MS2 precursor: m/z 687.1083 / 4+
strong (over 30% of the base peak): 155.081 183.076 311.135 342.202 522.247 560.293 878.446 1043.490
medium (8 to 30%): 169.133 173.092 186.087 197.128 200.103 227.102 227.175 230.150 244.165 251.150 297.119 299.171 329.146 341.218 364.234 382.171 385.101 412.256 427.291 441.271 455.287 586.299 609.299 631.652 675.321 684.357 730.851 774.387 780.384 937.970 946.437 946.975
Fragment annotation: 1043.49 = y9; 311.14 = b3-H2O; 878.45 = y16++; 560.29 = y4; 522.25 = y9++; 183.08 = b2-H2O; 155.08 = int(PG); 200.10 = int(AQ); 173.09 = a2; 230.15 = int(TK); 946.98 = y17++; 364.23 = int(LIH); 251.15 = int(IH); 774.39 = y6; 299.17 = int(ANL); 169.13 = int(PV-CO); 586.30 = y10++; 197.13 = int(PV); 780.38 = y14++; 631.65 = y17+++; 946.44 = y8; 186.09 = int(AN); 341.22 = int(NLL); 227.18 = int(LL); 937.97 = y17-H2O++; 609.30 = b6-H2O; 730.85 = y13++; 382.17 = b4-H2O; 329.15 = b3; 675.32 = y5; 412.26 = int(ANLL)
Match: EAQANLLIHPVVGMTKPGDVDHFTR (highly likely, 90%)
PTMs: none; Chemical formula: C121H193N35O36S; Calculated monoisotopic mass: 2744.4068 Da; Precursor mass error: -1.0 ppm; Bond coverage: 11 of 24; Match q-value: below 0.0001; Protein match: Adenylyl-sulfate kinase (sat, Q5LV02); Position in protein: 213-237; Species: Ruegeria pomeroyi

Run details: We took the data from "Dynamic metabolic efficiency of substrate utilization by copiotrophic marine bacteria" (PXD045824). The study covers Alteromonas macleodii and Ruegeria pomeroyi DSS-3. Conditions of this sample: strain: DSS-3; material: cells; medium: glucose + acetate. Digested with trypsin. Measurements were performed with Orbitrap Fusion as the instrument.